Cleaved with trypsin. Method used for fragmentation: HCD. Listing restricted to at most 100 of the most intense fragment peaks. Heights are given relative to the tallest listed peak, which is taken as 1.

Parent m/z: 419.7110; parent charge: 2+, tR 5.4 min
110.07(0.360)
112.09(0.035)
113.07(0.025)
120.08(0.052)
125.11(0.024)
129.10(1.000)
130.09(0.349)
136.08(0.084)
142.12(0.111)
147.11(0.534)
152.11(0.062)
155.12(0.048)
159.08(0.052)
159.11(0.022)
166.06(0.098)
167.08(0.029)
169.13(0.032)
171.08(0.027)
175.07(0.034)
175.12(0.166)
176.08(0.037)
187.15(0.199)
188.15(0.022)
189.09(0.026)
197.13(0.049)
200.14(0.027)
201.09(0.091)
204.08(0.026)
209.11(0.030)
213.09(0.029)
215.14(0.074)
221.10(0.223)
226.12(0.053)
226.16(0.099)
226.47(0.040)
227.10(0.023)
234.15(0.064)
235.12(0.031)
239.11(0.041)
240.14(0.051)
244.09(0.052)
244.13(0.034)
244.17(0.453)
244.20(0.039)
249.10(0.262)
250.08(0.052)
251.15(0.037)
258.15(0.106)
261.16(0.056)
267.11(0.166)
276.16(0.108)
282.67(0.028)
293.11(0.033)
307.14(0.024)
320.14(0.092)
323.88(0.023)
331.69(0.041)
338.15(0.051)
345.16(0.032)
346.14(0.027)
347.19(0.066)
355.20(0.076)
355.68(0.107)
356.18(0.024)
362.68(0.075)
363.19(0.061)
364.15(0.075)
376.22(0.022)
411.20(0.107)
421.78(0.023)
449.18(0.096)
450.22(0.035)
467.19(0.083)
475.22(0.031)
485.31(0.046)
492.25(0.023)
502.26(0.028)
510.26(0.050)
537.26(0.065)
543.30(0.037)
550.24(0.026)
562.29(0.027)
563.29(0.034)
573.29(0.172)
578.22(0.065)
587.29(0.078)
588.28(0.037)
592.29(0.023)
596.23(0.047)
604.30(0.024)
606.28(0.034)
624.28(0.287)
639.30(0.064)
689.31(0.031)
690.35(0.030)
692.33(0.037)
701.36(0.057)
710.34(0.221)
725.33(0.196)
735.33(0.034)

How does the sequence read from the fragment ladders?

A precursor at m/z 419.7110 with charge 2+ means a neutral mass of 837.407 Da.

The y series is read from the C-terminus and starts from water plus a proton (19.018):
y1 147.11: +128.09 = K
y2 276.16: +129.05 = E
y3 363.19: +87.03 = S
y4 450.22: +87.03 = S
y5 537.26: +87.04 = S
y6 624.28: +87.02 = S
y7 725.33: +101.05 = T
MH+ minus the last y ion: 113.08 = L/I

Peptide: LTSSSSEK | calculated mass: 837.408 Da. These steps cannot tell L from I.

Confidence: 0.99
Ions assigned:
- 147.11: y1
- 276.16: y2
- 363.19: y3
- 450.22: y4
- 537.26: y5
- 624.28: y6
- 725.33: y7
- 215.14: b2
- 129.10: y1-H2O
- 130.09: y1-NH3
- 258.15: y2-H2O
- 606.28: y6-H2O
- 197.13: b2-H2O
- 187.15: a2
- 411.20: prec-NH3²⁺